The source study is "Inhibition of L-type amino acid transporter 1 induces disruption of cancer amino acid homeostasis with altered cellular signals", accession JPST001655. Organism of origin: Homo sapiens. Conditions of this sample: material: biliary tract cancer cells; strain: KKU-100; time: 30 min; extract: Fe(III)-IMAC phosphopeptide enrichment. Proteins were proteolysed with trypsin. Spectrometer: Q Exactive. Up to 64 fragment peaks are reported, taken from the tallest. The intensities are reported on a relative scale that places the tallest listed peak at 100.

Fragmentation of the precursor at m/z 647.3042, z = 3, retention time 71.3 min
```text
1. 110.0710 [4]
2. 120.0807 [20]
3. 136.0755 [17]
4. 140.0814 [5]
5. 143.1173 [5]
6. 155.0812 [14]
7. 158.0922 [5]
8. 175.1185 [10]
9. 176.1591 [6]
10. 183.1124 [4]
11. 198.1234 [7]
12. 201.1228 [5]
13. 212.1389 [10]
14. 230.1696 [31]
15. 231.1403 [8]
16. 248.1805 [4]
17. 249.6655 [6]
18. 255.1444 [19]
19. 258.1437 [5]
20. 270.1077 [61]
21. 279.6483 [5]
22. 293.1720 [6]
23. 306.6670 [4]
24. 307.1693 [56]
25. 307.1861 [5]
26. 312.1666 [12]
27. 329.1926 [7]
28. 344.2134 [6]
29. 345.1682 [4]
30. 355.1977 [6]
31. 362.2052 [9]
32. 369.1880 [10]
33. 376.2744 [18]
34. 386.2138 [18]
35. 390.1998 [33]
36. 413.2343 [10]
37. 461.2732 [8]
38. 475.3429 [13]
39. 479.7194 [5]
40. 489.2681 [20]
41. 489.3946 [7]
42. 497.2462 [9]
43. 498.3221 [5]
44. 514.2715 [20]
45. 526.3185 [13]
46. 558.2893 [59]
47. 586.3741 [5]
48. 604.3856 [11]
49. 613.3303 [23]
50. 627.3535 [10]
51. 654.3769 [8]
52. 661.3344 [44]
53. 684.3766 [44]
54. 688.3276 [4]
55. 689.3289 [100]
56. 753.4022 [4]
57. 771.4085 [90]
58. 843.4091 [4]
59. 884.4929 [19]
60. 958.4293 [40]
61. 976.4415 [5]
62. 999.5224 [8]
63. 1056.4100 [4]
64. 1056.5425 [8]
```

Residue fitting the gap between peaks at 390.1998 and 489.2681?
The gap is 99.0683, which matches valine (V), residue mass 99.0684.

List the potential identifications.
(tmt)-C(cam)VS(ph)MPGDISGLQGGPR (0.99)

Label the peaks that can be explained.
175.12 = y1, 329.19 = y3, 386.21 = y4, 514.27 = y5, 627.35 = y6, 684.38 = y7, 771.41 = y8, 884.49 = y9, 999.52 = y10, 1056.54 = y11, 390.20 = b1, 489.27 = b2, 1056.41 = b7, 158.09 = y1-17, 255.14 = y2-17, 312.17 = y3-17, 369.19 = y4-17, 497.25 = y5-17, 753.40 = y8-18, 558.29 = b3-98, 689.33 = b4-98, 843.41 = b6-98, 958.43 = b7-98, 362.21 = a1, 461.27 = a2, 155.08 = int PG, 183.11 = int IS-18, 201.12 = int IS, 258.14 = int ISG, 270.11 = int PGD, 230.17 = intact tag

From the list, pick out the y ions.
y1, y3, y4, y5, y6, y7, y8, y9, y10 and y11.